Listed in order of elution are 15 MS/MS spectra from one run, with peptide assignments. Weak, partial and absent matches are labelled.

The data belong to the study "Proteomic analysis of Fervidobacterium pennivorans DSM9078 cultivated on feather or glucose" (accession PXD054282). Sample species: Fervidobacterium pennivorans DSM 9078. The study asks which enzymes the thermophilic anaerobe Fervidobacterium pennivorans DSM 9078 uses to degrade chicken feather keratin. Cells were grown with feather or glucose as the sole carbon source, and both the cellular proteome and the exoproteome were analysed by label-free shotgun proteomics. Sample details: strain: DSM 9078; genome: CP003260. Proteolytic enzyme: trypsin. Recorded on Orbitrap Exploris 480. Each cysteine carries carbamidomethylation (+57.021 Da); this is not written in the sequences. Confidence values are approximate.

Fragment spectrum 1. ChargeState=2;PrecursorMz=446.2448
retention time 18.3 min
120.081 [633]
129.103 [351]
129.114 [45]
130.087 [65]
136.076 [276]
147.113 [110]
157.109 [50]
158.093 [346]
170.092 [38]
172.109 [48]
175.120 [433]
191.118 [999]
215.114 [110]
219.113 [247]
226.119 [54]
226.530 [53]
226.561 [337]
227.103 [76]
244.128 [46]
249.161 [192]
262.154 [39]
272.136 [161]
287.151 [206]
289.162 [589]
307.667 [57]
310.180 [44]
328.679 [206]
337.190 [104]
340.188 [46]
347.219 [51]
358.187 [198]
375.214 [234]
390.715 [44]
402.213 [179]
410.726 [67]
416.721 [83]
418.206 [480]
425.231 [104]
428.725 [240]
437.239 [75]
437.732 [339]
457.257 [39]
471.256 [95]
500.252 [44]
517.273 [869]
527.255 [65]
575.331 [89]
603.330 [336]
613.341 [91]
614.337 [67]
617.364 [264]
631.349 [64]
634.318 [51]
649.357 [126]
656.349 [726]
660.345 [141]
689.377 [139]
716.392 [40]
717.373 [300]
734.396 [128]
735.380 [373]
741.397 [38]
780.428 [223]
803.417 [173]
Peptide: AFRVEGGR, almost certain
Molecular formula: C38H62N14O11 | Backbone bonds with an ion: 7 of 7 | Source protein: Zn-dependent protease-like protein (Ferpe_1908, H9UEL4) | Position in protein: 378-385
Peak identities: 175.120: y1+, 289.162: y3+, 418.206: y4+, 517.273: y5+, 337.190: y6++, 410.726: y7++, 219.113: b2+, 375.214: b3+, 603.330: b5+, 660.345: b6+, 717.373: b7+, 157.109: y1-H2O+, 158.093: y1-NH3+, 215.114: y2-NH3+, 272.136: y3-NH3+, 500.252: y5-NH3+, 656.349: y6-NH3+, 328.679: y6-NH3++, 803.417: y7-NH3+, 402.213: y7-NH3++, 358.187: b3-NH3+, 457.257: b4-NH3+, 191.118: a2+, 347.219: a3+, 575.331: a5+, 689.377: a7+, 437.239: precursor-H2O++, 437.732: precursor-NH3++, 120.081: F immonium, 129.114: R immonium

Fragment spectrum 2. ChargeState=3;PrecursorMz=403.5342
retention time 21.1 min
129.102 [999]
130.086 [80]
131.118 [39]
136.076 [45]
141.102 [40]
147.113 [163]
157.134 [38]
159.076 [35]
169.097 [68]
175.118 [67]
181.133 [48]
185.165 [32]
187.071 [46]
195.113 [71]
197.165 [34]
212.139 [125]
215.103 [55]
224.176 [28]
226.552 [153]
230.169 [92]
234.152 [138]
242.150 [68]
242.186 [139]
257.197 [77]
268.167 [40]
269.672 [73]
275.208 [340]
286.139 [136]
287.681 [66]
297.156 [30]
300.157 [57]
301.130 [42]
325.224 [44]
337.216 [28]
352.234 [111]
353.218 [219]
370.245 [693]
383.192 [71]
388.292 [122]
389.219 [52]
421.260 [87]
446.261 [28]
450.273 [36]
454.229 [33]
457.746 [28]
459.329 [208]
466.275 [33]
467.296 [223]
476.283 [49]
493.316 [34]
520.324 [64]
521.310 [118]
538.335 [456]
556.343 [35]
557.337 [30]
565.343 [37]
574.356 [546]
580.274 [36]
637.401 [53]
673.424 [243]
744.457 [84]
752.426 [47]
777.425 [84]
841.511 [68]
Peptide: MYHPDVYKR, highly likely
Molecular formula: C55H81N15O14S | Backbone bonds with an ion: 5 of 8 | Source protein: Glycosyltransferase (Ferpe_1848, H9UEF5) | Position in protein: 258-266
Peak identities: 175.118: y1+, 466.275: y3+, 565.343: y4+, 777.425: y6+, 389.219: y6++, 457.746: y7++, 136.076: Y immonium
Likely co-fragmented peptide: KLQPAVDAIKK (3+), giving 147.113: y1+, 242.186: b2+, 275.208: y2+, 370.245: b3+, 388.292: y3+, 459.329: y4+, 467.296: b4+, 538.335: b5+, 574.356: y5+, 637.401: b6+, 673.424: y6+, 744.457: y7+, 752.426: b7+, 841.511: y8+

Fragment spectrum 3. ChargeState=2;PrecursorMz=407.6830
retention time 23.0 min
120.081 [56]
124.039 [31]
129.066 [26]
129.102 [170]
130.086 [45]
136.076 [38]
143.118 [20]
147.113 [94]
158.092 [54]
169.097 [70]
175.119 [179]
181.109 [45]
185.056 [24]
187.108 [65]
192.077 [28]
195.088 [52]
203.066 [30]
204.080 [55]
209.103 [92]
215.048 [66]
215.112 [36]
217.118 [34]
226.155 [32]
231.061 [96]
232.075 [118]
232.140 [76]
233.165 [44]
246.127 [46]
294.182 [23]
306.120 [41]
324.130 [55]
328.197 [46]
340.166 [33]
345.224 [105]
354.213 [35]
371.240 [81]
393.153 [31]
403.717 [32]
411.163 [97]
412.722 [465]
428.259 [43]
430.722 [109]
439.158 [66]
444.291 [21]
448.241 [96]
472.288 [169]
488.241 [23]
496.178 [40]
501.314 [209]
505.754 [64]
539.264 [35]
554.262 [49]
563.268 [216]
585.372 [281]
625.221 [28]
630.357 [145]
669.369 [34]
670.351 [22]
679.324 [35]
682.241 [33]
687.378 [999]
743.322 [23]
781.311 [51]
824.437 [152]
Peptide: AGM(+15.99)MNFK, more likely than not / AGMM(+15.99)NFK, less likely
Localization is not certain.
Source protein: Hydroxylamine reductase (hcp, H9UDV4) | Position in protein: 91-97
Peak identities (best match): 147.113: y1+, 294.182: y2+, 539.264: y4+, 743.322: y6+, 129.066: b2+, 129.102: y1-H2O+, 130.086: y1-NH3+, 679.324: y6-CH4SO+, 120.081: F immonium

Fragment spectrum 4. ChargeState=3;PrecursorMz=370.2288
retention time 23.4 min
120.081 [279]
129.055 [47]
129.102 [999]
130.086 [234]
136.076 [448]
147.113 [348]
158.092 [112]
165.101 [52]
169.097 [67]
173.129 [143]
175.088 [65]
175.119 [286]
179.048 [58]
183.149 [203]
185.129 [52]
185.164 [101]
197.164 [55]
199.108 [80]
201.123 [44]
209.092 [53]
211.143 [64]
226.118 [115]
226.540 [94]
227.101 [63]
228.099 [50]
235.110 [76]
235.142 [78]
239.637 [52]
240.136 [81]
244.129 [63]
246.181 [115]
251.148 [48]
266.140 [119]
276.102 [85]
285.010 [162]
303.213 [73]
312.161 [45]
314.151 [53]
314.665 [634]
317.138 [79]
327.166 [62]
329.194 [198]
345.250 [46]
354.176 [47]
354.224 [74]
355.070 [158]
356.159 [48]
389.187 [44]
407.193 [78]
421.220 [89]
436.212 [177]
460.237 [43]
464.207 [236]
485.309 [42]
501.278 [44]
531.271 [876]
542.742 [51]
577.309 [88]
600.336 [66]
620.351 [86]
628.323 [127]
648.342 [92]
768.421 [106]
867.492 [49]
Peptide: KIVEEHLLK, about even / KIVEEHILK, about even
These differ only by I and L, which have the same mass.
Peak identities (best match): 147.113: y1+, 768.421: y6+, 867.492: y7+, 129.102: y1-H2O+, 130.086: y1-NH3+

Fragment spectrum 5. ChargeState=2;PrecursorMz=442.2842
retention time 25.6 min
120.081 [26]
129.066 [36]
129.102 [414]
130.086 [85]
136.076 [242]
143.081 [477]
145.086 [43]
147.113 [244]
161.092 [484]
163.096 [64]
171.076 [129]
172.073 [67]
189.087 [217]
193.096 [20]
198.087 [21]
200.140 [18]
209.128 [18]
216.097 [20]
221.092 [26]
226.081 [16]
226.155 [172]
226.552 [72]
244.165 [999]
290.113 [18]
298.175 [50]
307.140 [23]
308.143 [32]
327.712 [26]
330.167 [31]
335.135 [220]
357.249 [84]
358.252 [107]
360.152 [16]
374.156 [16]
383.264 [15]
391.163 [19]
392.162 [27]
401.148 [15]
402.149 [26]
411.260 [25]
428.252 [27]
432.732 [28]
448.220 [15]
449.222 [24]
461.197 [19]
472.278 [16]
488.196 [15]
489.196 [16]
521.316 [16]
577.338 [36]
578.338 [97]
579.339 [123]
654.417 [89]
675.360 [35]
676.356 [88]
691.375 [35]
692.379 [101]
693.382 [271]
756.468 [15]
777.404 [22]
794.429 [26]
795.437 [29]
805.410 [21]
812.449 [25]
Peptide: KTPSLLPK, highly likely
Molecular formula: C41H74N10O11 | Backbone bonds with an ion: 4 of 7 | Source protein: DAK2 domain fusion protein YloV (Ferpe_0055, H9U9M4) | Position in protein: 169-176
Peak identities: 147.113: y1+, 244.165: y2+, 357.249: y3+, 654.417: y6+, 327.712: y6++, 129.102: y1-H2O+, 130.086: y1-NH3+, 226.155: y2-H2O+, 298.175: internal-PSL, 411.260: internal-PSLL

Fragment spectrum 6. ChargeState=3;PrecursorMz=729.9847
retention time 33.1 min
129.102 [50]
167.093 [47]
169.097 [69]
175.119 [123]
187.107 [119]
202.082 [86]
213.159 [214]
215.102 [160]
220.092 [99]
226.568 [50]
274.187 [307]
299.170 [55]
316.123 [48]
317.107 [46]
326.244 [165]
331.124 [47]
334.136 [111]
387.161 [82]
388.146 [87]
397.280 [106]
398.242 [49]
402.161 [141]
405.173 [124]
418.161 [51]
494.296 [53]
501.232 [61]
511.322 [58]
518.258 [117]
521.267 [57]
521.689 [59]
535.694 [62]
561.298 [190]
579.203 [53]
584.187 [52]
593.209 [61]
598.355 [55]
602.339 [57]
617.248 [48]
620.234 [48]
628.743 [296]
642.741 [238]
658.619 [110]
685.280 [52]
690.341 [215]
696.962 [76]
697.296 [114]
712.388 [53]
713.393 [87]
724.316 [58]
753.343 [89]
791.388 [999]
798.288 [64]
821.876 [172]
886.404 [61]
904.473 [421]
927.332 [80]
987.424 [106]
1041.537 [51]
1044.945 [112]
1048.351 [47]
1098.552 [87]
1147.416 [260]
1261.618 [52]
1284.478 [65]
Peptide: VDSDEHDEYGHITESAEVR, almost certain
Molecular formula: C90H134N26O38 | Backbone bonds with an ion: 15 of 18 | Source protein: 2-oxoacid:acceptor oxidoreductase, alpha subunit (Ferpe_0301, H9UA99) | Position in protein: 412-430
Peak identities: 175.119: y1+, 274.187: y2+, 561.298: y5+, 690.341: y6+, 791.388: y7+, 904.473: y8+, 1041.537: y9+, 521.267: y9++, 1098.552: y10+, 1261.618: y11+, 753.343: y13++, 821.876: y14++, 886.404: y15++, 987.424: y17++, 658.619: y17+++, 1044.945: y18++, 696.962: y18+++, 215.102: b2+, 798.288: b7+, 927.332: b8+, 1147.416: b10+, 1284.478: b11+, 642.741: b11++, 187.107: a2+, 724.316: precursor-NH3+++, 697.296: y18+++ M+1

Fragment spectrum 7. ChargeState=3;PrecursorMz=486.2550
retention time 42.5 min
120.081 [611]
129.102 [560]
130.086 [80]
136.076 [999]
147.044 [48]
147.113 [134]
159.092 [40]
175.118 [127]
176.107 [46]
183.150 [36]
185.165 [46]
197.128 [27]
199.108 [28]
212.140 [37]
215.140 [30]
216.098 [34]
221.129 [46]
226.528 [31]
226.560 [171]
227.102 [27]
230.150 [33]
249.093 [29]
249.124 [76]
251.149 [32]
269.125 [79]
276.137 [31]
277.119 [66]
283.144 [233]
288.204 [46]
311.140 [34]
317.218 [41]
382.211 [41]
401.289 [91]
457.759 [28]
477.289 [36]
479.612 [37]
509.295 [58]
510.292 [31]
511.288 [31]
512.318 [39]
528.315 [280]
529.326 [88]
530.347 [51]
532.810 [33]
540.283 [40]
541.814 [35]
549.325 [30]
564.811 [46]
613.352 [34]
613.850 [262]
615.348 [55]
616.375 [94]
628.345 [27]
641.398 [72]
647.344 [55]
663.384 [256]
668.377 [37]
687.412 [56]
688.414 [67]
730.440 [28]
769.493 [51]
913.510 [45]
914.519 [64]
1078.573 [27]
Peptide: YFETM(+15.99)KIPNGIK, almost certain
Molecular formula: C67H105N15O19S | Backbone bonds with an ion: 8 of 11 | Source protein: ABC-type sugar transport system, periplasmic component (Ferpe_0448, H9UAP5) | Position in protein: 365-376
Peak identities: 147.113: y1+, 317.218: y3+, 528.315: y5+, 641.398: y6+, 769.493: y7+, 509.295: y9++, 647.344: y11++, 311.140: b2+, 129.102: y1-H2O+, 130.086: y1-NH3+, 511.288: y5-NH3+, 477.289: y9-CH4SO++, 564.811: y10-H2O++, 615.348: y11-CH4SO++, 283.144: a2+, 249.093: internal-TM(+15.99), 269.125: internal-PNG, 276.137: internal-M(+15.99)K, 277.119: internal-FE, 382.211: internal-IPNG, 120.081: F immonium, 136.076: Y immonium
Likely co-fragmented peptide: FTKYPEASQIIR (3+), giving 175.118: y1+, 249.124: b2+, 288.204: y2+, 401.289: y3+, 540.283: b4+, 616.375: y5+, 687.412: y6+, 913.510: y8+

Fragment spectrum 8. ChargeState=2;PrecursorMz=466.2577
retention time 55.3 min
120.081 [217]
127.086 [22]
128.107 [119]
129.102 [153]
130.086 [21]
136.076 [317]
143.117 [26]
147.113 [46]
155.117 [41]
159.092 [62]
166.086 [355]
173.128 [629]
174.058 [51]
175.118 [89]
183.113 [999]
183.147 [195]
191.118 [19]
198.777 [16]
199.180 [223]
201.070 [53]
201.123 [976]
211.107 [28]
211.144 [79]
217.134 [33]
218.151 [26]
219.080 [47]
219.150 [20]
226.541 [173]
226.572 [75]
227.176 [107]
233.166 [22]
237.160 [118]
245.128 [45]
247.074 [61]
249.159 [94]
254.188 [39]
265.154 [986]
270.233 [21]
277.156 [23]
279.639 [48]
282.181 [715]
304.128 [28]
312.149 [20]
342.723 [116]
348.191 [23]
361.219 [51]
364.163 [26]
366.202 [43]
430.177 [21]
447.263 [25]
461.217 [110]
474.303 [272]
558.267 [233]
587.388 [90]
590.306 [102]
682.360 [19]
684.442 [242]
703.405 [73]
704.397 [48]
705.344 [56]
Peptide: LLFPPCGK, highly likely
Molecular formula: C44H70N10O10S | Backbone bonds with an ion: 5 of 7 | Source protein: Ribosome biogenesis GTPase YqeH (Ferpe_1604, H9UDS0) | Position in protein: 296-303
Peak identities: 147.113: y1+, 364.163: y3+, 461.217: y4+, 558.267: y5+, 279.639: y5++, 705.344: y6+, 227.176: b2+, 129.102: y1-H2O+, 130.086: y1-NH3+, 199.180: a2+, 120.081: F immonium
Likely co-fragmented peptide: MDPILSVR (2+), giving 175.118: y1+, 247.074: b2+, 361.219: y3+, 474.303: y4+, 587.388: y5+, 684.442: y6+

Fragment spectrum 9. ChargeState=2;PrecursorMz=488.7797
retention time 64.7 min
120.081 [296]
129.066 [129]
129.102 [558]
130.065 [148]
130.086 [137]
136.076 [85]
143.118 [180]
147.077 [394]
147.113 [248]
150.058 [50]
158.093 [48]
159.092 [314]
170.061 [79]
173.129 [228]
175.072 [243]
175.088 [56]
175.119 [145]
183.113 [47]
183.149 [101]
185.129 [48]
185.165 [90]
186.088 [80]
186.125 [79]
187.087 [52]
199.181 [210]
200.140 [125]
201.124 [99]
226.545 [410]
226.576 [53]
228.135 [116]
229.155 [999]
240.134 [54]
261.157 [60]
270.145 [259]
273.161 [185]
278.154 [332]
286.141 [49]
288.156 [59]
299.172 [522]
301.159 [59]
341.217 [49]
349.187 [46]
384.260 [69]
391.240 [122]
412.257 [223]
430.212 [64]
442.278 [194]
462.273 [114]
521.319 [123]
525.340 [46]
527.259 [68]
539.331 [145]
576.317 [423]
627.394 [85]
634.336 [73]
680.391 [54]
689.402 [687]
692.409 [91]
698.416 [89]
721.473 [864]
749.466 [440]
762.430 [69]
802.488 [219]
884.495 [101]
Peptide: SSIINAIMK, almost certain
Molecular formula: C42H77N11O13S | Backbone bonds with an ion: 7 of 8 | Source protein: GTPase Era (era, H9UA40) | Position in protein: 17-25
Peak identities: 147.113: y1+, 278.154: y2+, 391.240: y3+, 462.273: y4+, 576.317: y5+, 689.402: y6+, 802.488: y7+, 175.072: b2+, 288.156: b3+, 129.102: y1-H2O+, 130.086: y1-NH3+, 270.145: b3-H2O+, 147.077: a2+, 299.172: internal-INA, 341.217: internal-IIN, 412.257: internal-IINA, 430.212: internal-NAIM

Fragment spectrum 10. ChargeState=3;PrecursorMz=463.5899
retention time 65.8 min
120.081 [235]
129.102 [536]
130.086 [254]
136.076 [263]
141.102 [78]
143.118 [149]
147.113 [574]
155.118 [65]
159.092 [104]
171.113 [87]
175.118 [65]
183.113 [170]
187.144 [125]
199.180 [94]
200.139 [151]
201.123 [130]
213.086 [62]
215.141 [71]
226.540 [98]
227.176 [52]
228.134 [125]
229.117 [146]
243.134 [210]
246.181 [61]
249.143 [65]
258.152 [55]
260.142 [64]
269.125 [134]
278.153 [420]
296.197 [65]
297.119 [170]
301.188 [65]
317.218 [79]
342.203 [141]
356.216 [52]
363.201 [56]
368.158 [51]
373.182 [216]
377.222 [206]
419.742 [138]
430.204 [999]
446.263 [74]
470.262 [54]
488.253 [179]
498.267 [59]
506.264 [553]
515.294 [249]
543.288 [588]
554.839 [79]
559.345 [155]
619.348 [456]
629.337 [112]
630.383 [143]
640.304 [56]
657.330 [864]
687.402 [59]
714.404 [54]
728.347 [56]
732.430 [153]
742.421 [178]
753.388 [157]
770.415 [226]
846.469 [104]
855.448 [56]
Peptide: RTDGLNLIEVMK, almost certain
Molecular formula: C59H105N17O19S | Backbone bonds with an ion: 9 of 11 | Source protein: Alkaline phosphatase (Ferpe_2003, H9UEV8) | Position in protein: 170-181
Peak identities: 147.113: y1+, 278.153: y2+, 377.222: y3+, 506.264: y4+, 619.348: y5+, 732.430: y6+, 846.469: y7+, 373.182: b3+, 430.204: b4+, 543.288: b5+, 657.330: b6+, 770.415: b7+, 129.102: y1-H2O+, 130.086: y1-NH3+, 260.142: y2-H2O+, 488.253: y4-H2O+, 640.304: b6-NH3+, 753.388: b7-NH3+, 515.294: a5+, 629.337: a6+, 742.421: a7+, 143.118: internal-GL-CO, 171.113: internal-GL, 199.180: internal-LI-CO, 200.139: internal-LN-CO, 201.123: internal-EV-CO, 215.141: internal-IE-CO, 227.176: internal-LI, 228.134: internal-LN, 229.117: internal-EV, 243.134: internal-IE, 342.203: internal-IEV, 356.216: internal-LIE, 470.262: internal-NLIE

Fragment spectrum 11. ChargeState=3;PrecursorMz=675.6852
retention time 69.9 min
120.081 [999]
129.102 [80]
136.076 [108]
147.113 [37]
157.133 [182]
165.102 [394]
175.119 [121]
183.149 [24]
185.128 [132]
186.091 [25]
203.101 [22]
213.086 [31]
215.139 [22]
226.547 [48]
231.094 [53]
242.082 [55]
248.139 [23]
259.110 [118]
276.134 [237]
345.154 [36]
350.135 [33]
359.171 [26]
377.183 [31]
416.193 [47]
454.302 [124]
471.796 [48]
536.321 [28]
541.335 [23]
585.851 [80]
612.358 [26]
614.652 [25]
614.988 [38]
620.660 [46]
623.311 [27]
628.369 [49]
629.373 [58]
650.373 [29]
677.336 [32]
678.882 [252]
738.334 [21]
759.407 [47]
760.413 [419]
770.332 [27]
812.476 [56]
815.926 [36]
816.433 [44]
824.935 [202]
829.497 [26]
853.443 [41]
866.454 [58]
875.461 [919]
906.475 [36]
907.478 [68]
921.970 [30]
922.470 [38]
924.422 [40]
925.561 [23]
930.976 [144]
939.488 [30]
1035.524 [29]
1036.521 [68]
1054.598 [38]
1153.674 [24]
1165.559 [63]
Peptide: FQTEYGEVEITVNAIRR, almost certain
Molecular formula: C89H141N25O29 | Backbone bonds with an ion: 11 of 16 | Source protein: Asp23/Gls24 family envelope stress response protein (Ferpe_0054, H9U9M3) | Position in protein: 3-19
Peak identities: 175.119: y1+, 829.497: y7+, 471.796: y8++, 536.321: y9++, 585.851: y10++, 650.373: y11++, 678.882: y12++, 760.413: y13++, 824.935: y14++, 875.461: y15++, 939.488: y16++, 276.134: b2+, 377.183: b3+, 612.358: y5-NH3+, 812.476: y7-NH3+, 925.561: y8-NH3+, 1054.598: y9-NH3+, 1153.674: y10-NH3+, 815.926: y14-H2O++, 866.454: y15-H2O++, 930.976: y16-NH3++, 259.110: b2-NH3+, 359.171: b3-H2O+, 248.139: a2+, 215.139: internal-IT, 350.135: internal-EYG, 120.081: F immonium, 136.076: Y immonium, 816.433: y14-H2O++ M+1
Likely co-fragmented peptide: ALEEFMSSPPLK (2+), giving 147.113: y1+, 185.128: b2+, 454.302: y4+, 541.335: y5+, 628.369: y6+, 759.407: y7+, 906.475: y8+, 1035.524: y9+

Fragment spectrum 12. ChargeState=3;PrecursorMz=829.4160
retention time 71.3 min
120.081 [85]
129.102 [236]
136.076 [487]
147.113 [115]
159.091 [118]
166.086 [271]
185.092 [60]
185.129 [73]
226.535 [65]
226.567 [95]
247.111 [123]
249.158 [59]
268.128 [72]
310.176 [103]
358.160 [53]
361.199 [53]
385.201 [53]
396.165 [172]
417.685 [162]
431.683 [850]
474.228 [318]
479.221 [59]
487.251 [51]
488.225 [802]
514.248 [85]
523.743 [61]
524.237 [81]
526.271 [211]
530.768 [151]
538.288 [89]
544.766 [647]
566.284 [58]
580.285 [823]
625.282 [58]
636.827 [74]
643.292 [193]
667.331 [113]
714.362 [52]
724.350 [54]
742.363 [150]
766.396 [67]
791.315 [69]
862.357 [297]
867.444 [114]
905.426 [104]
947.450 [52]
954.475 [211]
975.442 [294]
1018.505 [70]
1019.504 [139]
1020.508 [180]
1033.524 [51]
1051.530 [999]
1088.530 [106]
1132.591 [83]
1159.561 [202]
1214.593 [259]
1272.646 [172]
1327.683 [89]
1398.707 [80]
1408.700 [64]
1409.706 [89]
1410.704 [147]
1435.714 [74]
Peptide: WGTHGDHAIIALYPSTVEEVYK, almost certain
Molecular formula: C115H168N28O34 | Backbone bonds with an ion: 14 of 21 | Source protein: 2-oxoacid:ferredoxin oxidoreductase, alpha subunit (Ferpe_1631, H9UDU7) | Position in protein: 131-152
Peak identities: 147.113: y1+, 310.176: y2+, 538.288: y4+, 667.331: y5+, 766.396: y6+, 867.444: y7+, 954.475: y8+, 1051.530: y9+, 526.271: y9++, 1214.593: y10+, 1327.683: y11+, 1398.707: y12+, 791.315: b7+, 396.165: b7++, 862.357: b8+, 431.683: b8++, 975.442: b9+, 488.225: b9++, 1088.530: b10+, 544.766: b10++, 1159.561: b11+, 580.285: b11++, 1272.646: b12+, 636.827: b12++, 1435.714: b13+, 129.102: y1-H2O+, 1033.524: y9-H2O+, 479.221: b9-H2O++, 947.450: a9+, 185.092: internal-PS, 185.129: internal-AI, 358.160: internal-VEE, 514.248: internal-PSTVE, 643.292: internal-PSTVEE, 136.076: Y immonium, 159.091: W immonium

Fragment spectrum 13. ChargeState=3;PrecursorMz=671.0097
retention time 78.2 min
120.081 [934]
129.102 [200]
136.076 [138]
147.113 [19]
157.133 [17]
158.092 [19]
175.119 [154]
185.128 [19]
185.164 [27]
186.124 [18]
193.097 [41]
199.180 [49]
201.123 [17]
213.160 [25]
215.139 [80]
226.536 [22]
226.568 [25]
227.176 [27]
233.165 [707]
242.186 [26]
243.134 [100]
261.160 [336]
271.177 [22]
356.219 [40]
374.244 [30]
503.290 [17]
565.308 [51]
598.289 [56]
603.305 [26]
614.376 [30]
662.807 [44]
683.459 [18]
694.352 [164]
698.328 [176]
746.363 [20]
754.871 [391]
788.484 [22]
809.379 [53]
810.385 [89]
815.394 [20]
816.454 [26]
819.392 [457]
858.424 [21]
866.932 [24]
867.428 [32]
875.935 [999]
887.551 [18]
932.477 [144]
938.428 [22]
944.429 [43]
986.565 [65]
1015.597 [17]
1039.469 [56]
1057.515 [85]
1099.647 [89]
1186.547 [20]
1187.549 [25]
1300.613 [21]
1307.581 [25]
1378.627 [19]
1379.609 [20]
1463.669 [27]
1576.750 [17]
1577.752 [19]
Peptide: FLLELAERTEDENYIR, almost certain
Molecular formula: C89H139N23O30 | Backbone bonds with an ion: 13 of 15 | Source protein: Diguanylate cyclase (GGDEF) domain-containing protein (Ferpe_0784, H9UBK8) | Position in protein: 598-613
Peak identities: 175.119: y1+, 565.308: y4+, 694.352: y5+, 809.379: y6+, 938.428: y7+, 1039.469: y8+, 598.289: y9++, 662.807: y10++, 698.328: y11++, 754.871: y12++, 819.392: y13++, 875.935: y14++, 932.477: y15++, 261.160: b2+, 374.244: b3+, 503.290: b4+, 816.454: b7+, 158.092: y1-NH3+, 271.177: y2-NH3+, 1307.581: y10-NH3+, 1378.627: y11-NH3+, 746.363: y12-NH3++, 810.385: y13-H2O++, 866.932: y14-H2O++, 867.428: y14-NH3++, 233.165: a2+, 157.133: internal-LA-CO, 185.128: internal-LA, 199.180: internal-LL-CO, 215.139: internal-LE-CO, 227.176: internal-LL, 243.134: internal-LE, 356.219: internal-LLE, 120.081: F immonium, 136.076: Y immonium

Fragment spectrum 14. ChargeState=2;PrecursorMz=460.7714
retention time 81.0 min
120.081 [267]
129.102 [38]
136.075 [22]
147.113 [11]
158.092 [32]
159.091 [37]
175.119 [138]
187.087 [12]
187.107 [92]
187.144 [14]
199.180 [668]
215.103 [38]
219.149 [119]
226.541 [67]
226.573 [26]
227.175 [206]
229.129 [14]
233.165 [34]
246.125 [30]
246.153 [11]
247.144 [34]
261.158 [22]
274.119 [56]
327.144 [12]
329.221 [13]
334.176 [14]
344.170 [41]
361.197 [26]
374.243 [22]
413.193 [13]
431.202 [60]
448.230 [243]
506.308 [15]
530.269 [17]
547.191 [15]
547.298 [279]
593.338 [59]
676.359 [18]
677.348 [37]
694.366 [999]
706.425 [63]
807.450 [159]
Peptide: LLFVSWR, almost certain
Molecular formula: C46H69N11O9 | Backbone bonds with an ion: 6 of 6 | Source protein: Dipeptidyl aminopeptidase/acylaminoacyl peptidase (Ferpe_1527, H9UDK2) | Position in protein: 75-81
Peak identities: 175.119: y1+, 361.197: y2+, 448.230: y3+, 547.298: y4+, 694.366: y5+, 807.450: y6+, 227.175: b2+, 374.243: b3+, 158.092: y1-NH3+, 344.170: y2-NH3+, 431.202: y3-NH3+, 530.269: y4-NH3+, 676.359: y5-H2O+, 199.180: a2+, 187.107: internal-VS, 219.149: internal-FV-CO, 233.165: internal-LF-CO, 246.125: internal-SW-CO, 247.144: internal-FV, 261.158: internal-LF, 274.119: internal-SW, 334.176: internal-FVS, 120.081: F immonium, 159.091: W immonium

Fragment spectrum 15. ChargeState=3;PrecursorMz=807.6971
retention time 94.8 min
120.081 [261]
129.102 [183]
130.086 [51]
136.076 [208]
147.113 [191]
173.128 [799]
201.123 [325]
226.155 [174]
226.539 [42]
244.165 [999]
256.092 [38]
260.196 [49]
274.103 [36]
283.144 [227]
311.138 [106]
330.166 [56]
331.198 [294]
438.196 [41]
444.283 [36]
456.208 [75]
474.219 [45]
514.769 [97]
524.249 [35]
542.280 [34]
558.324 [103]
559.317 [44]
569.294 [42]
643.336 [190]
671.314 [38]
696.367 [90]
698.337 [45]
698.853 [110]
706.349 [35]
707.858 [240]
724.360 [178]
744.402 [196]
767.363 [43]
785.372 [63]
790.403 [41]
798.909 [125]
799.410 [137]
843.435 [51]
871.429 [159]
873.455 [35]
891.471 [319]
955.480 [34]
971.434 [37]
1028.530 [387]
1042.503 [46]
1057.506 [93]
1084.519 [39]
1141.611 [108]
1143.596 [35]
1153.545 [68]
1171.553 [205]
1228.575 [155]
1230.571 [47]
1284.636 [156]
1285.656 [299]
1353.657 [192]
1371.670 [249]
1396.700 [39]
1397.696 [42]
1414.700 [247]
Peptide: FYMTPMVHWPETMMTYDIK, about even
Peak identities: 147.113: y1+, 260.196: y2+, 1228.575: y10+, 311.138: b2+, 129.102: y1-H2O+, 130.086: y1-NH3+, 283.144: a2+, 120.081: F immonium, 136.076: Y immonium